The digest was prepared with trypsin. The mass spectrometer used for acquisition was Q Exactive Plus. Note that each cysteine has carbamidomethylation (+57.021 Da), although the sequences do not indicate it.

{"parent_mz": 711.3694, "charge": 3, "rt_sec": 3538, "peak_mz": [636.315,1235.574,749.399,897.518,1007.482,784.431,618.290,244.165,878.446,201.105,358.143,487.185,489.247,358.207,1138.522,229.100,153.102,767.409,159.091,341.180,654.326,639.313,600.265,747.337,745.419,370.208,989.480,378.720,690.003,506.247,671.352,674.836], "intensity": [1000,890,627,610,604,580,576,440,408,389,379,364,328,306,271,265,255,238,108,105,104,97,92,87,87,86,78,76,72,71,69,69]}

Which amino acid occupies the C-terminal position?
Lysine, i.e. K.

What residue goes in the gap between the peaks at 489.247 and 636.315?
Taking the difference yields 147.068, in agreement with phenylalanine (F), residue mass 147.068.

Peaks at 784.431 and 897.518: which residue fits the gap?
The difference is 113.087, which corresponds to leucine or isoleucine (L/I), residue mass 113.084.

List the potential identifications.
LKEWNLLPMEEIFMNPK (confidence 99%)

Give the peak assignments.
y2: 244.165
y3: 358.207
y4: 489.247
y5: 636.315
y6: 749.399
y7: 878.446
y8: 1007.482
y9: 1138.522
y10: 1235.574
y10²⁺: 618.290
y11²⁺: 674.836
b5: 671.352
b6: 784.431
b7: 897.518
y3-NH3: 341.180
y8-H2O: 989.480
b5-NH3: 654.326
b6-NH3: 767.409
internal PM-CO: 201.105
internal PM: 229.100
internal PME: 358.143
internal PMEE: 487.185
internal PMEEI: 600.265
internal PMEEIF: 747.337
imm(W): 159.091

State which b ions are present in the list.
b5, b6 and b7.

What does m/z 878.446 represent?
m/z 878.446 corresponds to y7, i.e. the last 7 residues (EIFMNPK), charge 1+.

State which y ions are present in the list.
y2, y3, y4, y5, y6, y7, y8, y9, y10 and y11.